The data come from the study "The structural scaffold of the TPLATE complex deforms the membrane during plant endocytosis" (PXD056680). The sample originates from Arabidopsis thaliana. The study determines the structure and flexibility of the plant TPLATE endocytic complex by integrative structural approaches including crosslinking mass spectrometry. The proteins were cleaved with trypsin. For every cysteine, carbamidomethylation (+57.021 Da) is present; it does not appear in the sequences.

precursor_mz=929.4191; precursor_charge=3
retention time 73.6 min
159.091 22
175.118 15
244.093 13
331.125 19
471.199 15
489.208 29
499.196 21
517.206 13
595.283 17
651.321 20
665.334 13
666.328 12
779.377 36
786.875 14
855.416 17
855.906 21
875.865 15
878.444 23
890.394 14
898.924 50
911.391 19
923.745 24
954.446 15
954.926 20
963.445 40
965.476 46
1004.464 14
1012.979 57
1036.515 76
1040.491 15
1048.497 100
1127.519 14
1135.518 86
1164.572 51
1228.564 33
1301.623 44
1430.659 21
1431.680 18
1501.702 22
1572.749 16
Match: no reliable match